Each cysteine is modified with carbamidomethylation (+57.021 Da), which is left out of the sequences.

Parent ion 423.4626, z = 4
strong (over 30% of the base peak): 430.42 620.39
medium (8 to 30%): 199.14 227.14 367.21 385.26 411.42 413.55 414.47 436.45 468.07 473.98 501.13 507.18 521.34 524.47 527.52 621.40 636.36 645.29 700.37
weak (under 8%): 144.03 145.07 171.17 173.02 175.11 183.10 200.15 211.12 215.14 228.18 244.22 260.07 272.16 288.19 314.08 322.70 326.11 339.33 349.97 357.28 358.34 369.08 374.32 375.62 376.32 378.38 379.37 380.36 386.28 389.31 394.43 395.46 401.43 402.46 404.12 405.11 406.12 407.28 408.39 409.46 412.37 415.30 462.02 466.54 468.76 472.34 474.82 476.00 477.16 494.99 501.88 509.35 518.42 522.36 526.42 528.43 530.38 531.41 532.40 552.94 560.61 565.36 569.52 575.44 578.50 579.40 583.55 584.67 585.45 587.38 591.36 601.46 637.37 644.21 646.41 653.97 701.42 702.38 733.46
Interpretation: GDVISDGPEAPHDILR
Posterior probability: 0.99
Chemical formula: C72H115N21O26; Mass error: -6.4 ppm; Intensity explained: 20%; Measured neutral mass: 1689.821 Da; Residues the ladder does not order: G1-D2, D6-G7, P8-E9, A10-R16
Peak annotations: 173.02 [b2]; 272.16 [b3]; 367.21 [b4-H2O]; 385.26 [b4]; 386.28 [b4 iso1]; 411.42 [y7++]; 430.42 [y12-H2O+++]; 472.34 [b5]; 473.98 [y13+++]; 507.18 [y14+++]; 524.47 [y9++]; 636.36 [y5-NH3]; 637.37 [y5-NH3 iso1]

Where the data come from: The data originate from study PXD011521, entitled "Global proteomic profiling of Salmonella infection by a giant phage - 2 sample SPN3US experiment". Proteolysis: trypsin. Instrument | LTQ Orbitrap Velos. MS2 resolution: low (0.5 m/z tolerance).